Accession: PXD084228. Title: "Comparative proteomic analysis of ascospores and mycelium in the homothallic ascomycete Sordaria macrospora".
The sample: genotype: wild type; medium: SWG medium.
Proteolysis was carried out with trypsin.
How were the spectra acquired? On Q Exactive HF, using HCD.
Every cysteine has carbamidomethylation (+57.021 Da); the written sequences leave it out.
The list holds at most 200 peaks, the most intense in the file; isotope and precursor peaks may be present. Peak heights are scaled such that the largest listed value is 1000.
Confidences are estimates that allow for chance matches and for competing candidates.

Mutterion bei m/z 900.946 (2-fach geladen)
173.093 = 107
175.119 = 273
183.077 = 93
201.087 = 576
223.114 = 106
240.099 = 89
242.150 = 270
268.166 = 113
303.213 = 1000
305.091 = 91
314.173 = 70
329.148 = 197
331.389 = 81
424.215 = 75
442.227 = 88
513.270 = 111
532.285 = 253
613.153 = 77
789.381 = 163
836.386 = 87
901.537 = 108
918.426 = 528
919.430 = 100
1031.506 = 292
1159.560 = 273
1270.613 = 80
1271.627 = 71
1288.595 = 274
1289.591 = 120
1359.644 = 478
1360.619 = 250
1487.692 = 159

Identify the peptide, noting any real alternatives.
EAIQAEQLEQEGGDKR
Confidence: secure, 99%
Not ruled out: -

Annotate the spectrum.
y2: 303.213
b2: 201.087
y8: 918.426
y12: 1359.644
y9: 1031.506
y11: 1288.595
y1: 175.119
y10: 1159.560
internal-IQ: 242.150
y5: 532.285
y7: 789.381
y13: 1487.692
y11 13C: 1289.591
b5: 513.270
a2: 173.093
y8 13C: 919.430
b2-H2O: 183.077
b4: 442.227
y11-H2O: 1270.613
b4-H2O: 424.215
y11-H2O 13C: 1271.627
b3: 314.173